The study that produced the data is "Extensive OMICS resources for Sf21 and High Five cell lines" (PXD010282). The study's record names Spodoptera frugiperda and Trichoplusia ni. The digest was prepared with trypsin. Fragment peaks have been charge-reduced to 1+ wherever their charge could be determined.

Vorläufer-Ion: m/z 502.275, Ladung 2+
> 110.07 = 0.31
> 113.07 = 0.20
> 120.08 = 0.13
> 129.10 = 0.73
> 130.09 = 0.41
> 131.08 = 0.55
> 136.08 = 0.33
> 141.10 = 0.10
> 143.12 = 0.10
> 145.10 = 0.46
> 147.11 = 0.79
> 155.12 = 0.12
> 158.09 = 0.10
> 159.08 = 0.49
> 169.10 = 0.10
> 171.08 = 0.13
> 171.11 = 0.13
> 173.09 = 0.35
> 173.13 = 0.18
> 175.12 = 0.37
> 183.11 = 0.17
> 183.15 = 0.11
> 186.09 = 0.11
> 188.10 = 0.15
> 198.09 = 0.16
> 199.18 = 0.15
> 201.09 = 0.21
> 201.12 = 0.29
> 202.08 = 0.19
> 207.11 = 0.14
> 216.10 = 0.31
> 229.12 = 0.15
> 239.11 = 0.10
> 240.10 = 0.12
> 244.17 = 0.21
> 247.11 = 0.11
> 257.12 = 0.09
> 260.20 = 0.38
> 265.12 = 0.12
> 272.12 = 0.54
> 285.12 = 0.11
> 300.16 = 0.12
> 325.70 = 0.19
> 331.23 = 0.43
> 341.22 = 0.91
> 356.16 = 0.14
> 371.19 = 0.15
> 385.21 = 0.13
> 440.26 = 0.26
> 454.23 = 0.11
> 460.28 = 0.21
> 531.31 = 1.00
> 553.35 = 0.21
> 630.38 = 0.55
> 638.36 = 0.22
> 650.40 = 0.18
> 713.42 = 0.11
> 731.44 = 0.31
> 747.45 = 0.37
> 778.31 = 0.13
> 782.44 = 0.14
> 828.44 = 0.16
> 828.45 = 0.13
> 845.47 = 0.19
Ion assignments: 531.31 -> y5 | 147.11 -> y1 | 129.10 -> y1-18 | 131.08 -> a2 | 630.38 -> y6 | 272.12 -> int. AEA | 159.08 -> b2 | 331.23 -> y3 | 130.09 -> y1-17 | 260.20 -> y2 | 731.44 -> y7 | 460.28 -> y4 | 845.47 -> y8 | 828.44 -> y8-17 | 371.19 -> int. VAEA | 356.16 -> b4-18 | 385.21 -> int. AEAL | 300.16 -> int. VAE | 713.42 -> y7-18
Suggested sequence: ASNTVAEALK
ID confidence: 0.99
Close rivals: none
Mods: none
Formula: C42H74N12O16
Monoisotopic mass: 1002.5346 Da
Backbone bonds with an ion: 8 of 9
Observed mass: 1002.535 Da